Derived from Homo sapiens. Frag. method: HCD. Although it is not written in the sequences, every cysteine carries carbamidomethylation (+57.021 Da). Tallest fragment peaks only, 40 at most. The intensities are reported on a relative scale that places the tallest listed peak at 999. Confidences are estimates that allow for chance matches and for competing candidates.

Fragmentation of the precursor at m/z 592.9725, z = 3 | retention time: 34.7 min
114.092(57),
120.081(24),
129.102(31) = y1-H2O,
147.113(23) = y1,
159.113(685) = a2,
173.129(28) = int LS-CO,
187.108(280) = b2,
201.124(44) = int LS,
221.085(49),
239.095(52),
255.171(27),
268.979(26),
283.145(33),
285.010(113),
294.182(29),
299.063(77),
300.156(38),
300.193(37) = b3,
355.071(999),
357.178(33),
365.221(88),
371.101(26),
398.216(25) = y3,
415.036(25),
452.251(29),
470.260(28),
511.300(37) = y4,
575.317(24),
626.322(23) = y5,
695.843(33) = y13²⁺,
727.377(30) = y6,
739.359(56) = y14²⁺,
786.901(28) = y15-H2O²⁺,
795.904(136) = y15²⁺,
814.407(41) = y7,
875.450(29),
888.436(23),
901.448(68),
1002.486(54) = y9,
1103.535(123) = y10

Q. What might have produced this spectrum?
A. SVLSSTVTTSSTDLNHK
Probability correct: 0.99

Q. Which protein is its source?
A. Transcription factor 12 (TCF12, Q99081), residues 481 to 497.

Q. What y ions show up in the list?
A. y1, y3, y4, y5, y6, y7, y9, y10, y13, y14 and y15.